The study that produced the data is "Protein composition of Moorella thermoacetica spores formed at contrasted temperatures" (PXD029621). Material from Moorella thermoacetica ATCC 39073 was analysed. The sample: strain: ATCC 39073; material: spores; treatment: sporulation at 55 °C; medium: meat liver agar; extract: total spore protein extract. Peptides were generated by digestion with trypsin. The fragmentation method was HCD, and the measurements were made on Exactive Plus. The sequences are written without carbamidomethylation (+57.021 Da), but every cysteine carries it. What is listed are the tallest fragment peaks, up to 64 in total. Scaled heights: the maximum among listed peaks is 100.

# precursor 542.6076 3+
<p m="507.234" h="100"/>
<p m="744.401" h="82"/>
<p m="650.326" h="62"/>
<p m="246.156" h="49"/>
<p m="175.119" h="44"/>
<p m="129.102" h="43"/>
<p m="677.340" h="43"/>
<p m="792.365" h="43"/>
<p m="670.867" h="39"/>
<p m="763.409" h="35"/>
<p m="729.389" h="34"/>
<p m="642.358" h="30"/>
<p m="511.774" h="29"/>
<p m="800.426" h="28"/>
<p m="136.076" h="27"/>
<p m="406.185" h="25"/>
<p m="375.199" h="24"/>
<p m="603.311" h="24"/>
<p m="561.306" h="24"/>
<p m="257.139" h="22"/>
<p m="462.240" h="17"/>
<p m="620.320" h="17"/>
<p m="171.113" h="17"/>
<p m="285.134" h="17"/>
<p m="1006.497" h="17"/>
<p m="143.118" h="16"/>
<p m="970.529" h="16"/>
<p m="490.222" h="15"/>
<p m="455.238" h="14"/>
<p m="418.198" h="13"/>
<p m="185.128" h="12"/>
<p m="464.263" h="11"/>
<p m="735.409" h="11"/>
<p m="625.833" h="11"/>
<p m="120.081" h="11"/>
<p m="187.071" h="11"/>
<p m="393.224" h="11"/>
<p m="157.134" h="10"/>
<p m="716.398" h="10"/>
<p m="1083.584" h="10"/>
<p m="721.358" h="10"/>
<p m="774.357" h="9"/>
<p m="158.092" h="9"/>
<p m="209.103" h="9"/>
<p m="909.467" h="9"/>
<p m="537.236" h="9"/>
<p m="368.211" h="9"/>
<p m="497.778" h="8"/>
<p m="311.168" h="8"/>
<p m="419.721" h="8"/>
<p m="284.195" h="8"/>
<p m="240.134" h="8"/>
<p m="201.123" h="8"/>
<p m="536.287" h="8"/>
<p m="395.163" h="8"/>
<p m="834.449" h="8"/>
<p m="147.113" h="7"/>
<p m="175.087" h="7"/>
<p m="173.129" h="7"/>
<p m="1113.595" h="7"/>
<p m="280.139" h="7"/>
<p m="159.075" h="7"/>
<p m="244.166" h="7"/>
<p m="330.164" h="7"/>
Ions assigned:
mz,ion
175.12,y1+
246.16,y2+
406.19,y3+
507.23,y4+
620.32,y5+
677.34,y6+
792.37,y7+
185.13,b2+
393.22,b4+
464.26,b5+
650.33,b7+
763.41,b8+
834.45,b9+
1006.50,b11+
158.09,y1-NH3+
330.16,y6-H2O++
774.36,y7-H2O+
157.13,a2+
143.12,internal GL-CO
159.08,internal AD-CO
171.11,internal GL
187.07,internal AD
209.10,internal AH
280.14,internal AAH
Possible identities: {"IAAHAADLAN(deam)GLTCAR": "confident, 99%"}
Formula: C67H112N22O23S | Theoretical neutral mass: 1624.7991 Da | Intensity explained: 46% | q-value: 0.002